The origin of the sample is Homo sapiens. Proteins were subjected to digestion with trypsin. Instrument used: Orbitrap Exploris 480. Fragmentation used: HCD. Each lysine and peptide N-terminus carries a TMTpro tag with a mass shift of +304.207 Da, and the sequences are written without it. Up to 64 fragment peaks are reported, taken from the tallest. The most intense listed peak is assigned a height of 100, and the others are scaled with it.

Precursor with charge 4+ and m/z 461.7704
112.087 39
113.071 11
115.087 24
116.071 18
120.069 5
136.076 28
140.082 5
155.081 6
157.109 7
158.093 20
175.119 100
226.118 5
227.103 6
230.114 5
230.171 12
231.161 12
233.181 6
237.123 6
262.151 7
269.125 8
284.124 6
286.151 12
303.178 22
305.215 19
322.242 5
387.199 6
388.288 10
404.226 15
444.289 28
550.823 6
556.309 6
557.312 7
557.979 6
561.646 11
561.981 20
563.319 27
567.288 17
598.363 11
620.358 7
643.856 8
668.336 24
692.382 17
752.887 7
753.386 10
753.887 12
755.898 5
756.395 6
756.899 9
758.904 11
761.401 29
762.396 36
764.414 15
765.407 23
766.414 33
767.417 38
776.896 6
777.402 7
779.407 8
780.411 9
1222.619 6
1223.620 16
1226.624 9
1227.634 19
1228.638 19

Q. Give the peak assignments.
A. {"112.087": "R-17 immonium", "136.076": "Y immonium", "157.109": "y1-18", "158.093": "y1-17", "175.119": "y1", "231.161": "b1^2", "284.124": "internal PGE", "286.151": "y2-17", "303.178": "y2", "305.215": "intact tag", "387.199": "y3-17", "404.226": "y3", "550.823": "y6^2", "567.288": "y4", "598.363": "b3-17", "643.856": "y8^2", "668.336": "y5", "692.382": "y9^2"}

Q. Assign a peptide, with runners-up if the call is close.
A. RPGEKTYTQR (confident, 99%)

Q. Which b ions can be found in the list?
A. b1.